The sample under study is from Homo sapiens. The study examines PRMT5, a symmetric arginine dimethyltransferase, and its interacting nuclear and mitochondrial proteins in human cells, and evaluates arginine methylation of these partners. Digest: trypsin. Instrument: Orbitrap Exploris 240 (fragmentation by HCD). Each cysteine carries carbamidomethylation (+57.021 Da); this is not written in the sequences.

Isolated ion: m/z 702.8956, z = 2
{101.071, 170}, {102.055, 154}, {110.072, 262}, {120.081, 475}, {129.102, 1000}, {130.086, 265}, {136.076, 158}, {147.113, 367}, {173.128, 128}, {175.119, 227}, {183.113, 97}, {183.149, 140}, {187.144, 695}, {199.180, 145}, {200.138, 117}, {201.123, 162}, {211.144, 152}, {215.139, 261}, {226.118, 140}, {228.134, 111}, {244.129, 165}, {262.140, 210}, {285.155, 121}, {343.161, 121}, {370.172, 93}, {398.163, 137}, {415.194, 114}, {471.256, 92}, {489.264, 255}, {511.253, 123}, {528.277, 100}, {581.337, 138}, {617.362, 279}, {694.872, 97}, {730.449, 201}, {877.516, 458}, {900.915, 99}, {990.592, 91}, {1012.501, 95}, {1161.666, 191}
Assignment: SGVGNIFIKNLDK - 0.99
Precursor mass error: -0.4 ppm | Bond coverage: 8 of 12 | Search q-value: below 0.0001 | Measured neutral mass: 1403.777 Da
Interpreted peaks: 147.113: y1 +K | 262.140: y2 +D | 489.264: y4 +NL | 617.362: y5 +K | 730.449: y6 +I | 877.516: y7 +F | 990.592: y8 +I | 1161.666: y10 +GN | 581.337: y10++ | 244.129: b3 +SGV | 415.194: b5 +GN | 528.277: b6 +I | 129.102: y1-H2O | 130.086: y1-NH3 | 471.256: y4-H2O | 226.118: b3-H2O | 398.163: b5-NH3 | 511.253: b6-NH3 | 200.138: internal NI-CO | 228.134: internal NI | 285.155: internal GNI | 343.161: internal NLD | 120.081: F immonium